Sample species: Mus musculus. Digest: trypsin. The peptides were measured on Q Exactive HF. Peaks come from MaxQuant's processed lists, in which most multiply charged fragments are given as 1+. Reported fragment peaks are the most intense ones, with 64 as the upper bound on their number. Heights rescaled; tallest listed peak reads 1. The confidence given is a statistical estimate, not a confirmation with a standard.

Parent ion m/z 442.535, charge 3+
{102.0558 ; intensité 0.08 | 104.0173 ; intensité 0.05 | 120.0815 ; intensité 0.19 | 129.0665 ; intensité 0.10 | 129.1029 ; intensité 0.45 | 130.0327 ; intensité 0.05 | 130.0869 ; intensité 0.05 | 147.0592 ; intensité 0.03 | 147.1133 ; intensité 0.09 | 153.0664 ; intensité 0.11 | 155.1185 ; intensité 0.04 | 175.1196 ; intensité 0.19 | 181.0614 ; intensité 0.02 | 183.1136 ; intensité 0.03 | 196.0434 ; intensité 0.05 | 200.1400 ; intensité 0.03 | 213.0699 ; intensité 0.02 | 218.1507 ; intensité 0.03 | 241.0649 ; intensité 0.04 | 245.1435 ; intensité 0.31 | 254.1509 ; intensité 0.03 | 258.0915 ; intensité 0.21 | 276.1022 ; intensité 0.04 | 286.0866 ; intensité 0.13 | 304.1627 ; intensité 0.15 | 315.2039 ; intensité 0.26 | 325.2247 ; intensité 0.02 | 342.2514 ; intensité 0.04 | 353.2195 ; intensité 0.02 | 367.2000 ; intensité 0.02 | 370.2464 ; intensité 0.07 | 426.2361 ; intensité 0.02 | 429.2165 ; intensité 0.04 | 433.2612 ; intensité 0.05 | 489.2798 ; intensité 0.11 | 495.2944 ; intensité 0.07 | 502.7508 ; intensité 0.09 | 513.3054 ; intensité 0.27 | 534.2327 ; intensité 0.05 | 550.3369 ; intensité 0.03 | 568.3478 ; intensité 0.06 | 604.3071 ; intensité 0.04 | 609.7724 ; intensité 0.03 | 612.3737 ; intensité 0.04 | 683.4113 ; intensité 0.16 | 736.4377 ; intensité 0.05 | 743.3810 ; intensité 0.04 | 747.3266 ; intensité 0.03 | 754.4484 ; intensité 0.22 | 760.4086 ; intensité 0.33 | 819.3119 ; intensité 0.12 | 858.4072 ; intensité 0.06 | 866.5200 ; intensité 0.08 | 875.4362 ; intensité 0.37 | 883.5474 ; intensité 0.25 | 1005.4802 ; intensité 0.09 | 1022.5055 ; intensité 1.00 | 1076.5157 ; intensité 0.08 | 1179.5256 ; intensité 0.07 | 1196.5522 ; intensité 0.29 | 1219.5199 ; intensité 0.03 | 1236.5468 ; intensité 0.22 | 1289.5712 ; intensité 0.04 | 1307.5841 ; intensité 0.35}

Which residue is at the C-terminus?
R, that is, arginine.

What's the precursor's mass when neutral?
Taking the proton mass 1.00728 off the m/z and then multiplying by 3 gives 1324.583 Da.

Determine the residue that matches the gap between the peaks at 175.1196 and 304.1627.
A gap of 129.0431 fits glutamate (E), residue mass 129.0426.

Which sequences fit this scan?
EC(+71.04)FDRDGKER, fairly confident, 90%

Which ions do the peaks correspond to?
{"102.06": "a1", "120.08": "immonium F", "175.12": "y1", "245.14": "y4²⁺", "276.10": "a2", "286.09": "b2-H2O", "304.16": "y2", "429.22": "y7-H2O²⁺", "489.28": "y4", "502.75": "y8-H2O²⁺", "534.23": "int(FDRD)", "604.31": "y5", "743.38": "y6-NH3", "760.41": "y6", "819.31": "b6-H2O", "858.41": "y7-NH3", "875.44": "y7", "1005.48": "y8-NH3", "1022.51": "y8", "1179.53": "y9-NH3", "1196.55": "y9"}